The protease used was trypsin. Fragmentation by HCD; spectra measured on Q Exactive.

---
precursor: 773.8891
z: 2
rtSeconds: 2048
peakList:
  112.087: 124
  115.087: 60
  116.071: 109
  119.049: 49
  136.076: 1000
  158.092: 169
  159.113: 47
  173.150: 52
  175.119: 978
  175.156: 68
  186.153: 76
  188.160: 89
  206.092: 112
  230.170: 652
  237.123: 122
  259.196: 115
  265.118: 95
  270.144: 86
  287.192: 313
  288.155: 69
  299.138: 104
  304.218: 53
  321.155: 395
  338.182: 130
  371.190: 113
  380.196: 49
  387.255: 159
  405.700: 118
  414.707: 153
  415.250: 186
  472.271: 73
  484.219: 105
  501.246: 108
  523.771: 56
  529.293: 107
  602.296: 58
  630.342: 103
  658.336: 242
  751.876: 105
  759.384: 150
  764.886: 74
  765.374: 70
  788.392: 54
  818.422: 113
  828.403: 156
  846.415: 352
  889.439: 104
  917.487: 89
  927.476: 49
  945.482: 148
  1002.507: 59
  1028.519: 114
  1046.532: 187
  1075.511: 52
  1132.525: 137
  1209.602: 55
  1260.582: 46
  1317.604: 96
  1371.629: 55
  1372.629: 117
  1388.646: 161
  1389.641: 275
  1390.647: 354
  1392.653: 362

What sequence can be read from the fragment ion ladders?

With a charge of 2+, the precursor at m/z 773.8891 amounts to 1545.764 Da as a neutral molecule.

With water plus a proton (19.018) as the starting point, the y ladder from the C-terminus reads:
y1 175.119: +156.101 = R
y2 338.182: +163.063 = Y
y3 501.246: +163.064 = Y
y4 602.296: +101.050 = T
y? 788.392: +186.096 = perhaps W, or S + V (order unknown)
y? 889.439: +101.047 = T
y? 1075.511: +186.072 = perhaps W, or A + D, or E + G (order unknown)
y? 1132.525: +57.014 = G
y? 1260.582: +128.057 = Q
Interval from the last y ion to the full peptide (MH+): 286.19 = G with the terminal +229.16

b series, N-terminal residue first, counted from a proton (1.007):
b1 287.192: +286.185 = G with the terminal +229.16
b2 415.250: +128.058 = Q
b3 472.271: +57.021 = G
b4 529.293: +57.022 = G
b5 658.336: +129.043 = E
b6 759.384: +101.048 = T
b7 846.415: +87.031 = S
b8 945.482: +99.067 = V
b9 1046.532: +101.050 = T
b10 1209.602: +163.070 = Y
From the final b ion to the full peptide (MH+, water subtracted): 319.16 = perhaps R + Y (order unknown)

The matched peptide reads [+229.1629]-GQGGETSVTYYR and has a calculated mass of 1545.763 Da.

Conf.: confident, 99%
What each peak is:
  112.087 imm R-NH3
  136.076 imm Y
  158.092 y1-NH3
  175.119 y1
  230.170 cleaved tag
  237.123 int(TY-CO)
  259.196 a1
  265.118 int(TY)
  270.144 int(TSV-H2O)
  287.192 b1
  288.155 int(TSV)
  321.155 y2-NH3
  338.182 y2
  387.255 a2
  415.250 b2
  472.271 b3
  484.219 y3-NH3
  501.246 y3
  529.293 b4
  602.296 y4
  630.342 a5
  658.336 b5
  759.384 b6
  764.886 p-H2O++
  765.374 p-NH3++
  788.392 y6
  818.422 a7
  828.403 b7-H2O
  846.415 b7
  889.439 y7
  917.487 a8
  927.476 b8-H2O
  945.482 b8
  1028.519 b9-H2O
  1046.532 b9
  1075.511 y9
  1132.525 y10
  1209.602 b10
  1260.582 y11